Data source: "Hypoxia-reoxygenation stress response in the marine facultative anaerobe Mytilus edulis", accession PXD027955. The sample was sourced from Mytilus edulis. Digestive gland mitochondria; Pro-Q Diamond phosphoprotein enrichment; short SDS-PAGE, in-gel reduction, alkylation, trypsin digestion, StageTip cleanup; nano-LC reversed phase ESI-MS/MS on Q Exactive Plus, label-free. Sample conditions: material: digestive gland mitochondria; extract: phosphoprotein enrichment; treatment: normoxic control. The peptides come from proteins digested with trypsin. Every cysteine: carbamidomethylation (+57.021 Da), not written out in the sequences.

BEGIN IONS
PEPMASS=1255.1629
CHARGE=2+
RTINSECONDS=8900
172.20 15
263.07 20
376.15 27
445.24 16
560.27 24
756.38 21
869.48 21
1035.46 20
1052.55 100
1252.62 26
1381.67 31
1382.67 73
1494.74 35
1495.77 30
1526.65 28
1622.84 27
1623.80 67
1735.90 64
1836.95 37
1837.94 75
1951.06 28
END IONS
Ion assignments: 1052.55 y8+, 1252.62 y10+ +AE, 1381.67 y11+ +E, 1494.74 y12+ +I, 1622.84 y13+ +Q, 1735.90 y14+ +L, 1836.95 y15+ +T, 263.07 b2+ +M[Oxidation]D, 376.15 b3+ +L, 560.27 b5+ +AL, 756.38 b7-H2O+, 869.48 b8-H2O+, 1837.94 y15+ 13C
Proposed sequence: M[Oxidation]DLALLTLQIEAEPLYQTFQR
Conf.: very likely, 90%
Modified residues: oxidation on M1
Elemental formula: C113H181N27O35S
Precursor mass error: +7.1 ppm
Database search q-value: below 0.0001
Protein: EEF2 (MEDL_35982, A0A8S3SWV3)
Location: 141-161
Observed mass: 2508.311 Da